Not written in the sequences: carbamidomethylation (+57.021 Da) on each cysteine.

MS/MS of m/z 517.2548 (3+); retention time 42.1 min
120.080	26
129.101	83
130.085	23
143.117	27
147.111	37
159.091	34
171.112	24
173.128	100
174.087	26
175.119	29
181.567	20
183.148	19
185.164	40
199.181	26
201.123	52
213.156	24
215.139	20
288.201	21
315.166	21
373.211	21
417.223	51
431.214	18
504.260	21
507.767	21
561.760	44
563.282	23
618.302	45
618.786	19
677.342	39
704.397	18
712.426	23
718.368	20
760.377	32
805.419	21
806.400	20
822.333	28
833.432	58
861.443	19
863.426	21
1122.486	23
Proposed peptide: NSLLN(deam)GSWGSEEKK (fairly confident)
PTMs: deamidation on N5; Molecular formula: C66H104N18O25; Error: +0.4 ppm; Matched intensity: 34%; Bond coverage: 6 of 13; Precursor neutral mass: 1548.743 Da
Peaks accounted for: 129.101: y1-H2O, 130.085: y1-NH3, 147.111: y1, 159.091: immonium W, 174.087: a2, 315.166: b3, 561.760: y10++, 618.302: y11++, 677.342: y6, 718.368: y13++, 863.426: y7, 1122.486: y10

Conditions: The biological material was derived from Homo sapiens. Digestion: trypsin. For these measurements the instrument was Orbitrap Eclipse and fragmentation was done by HCD.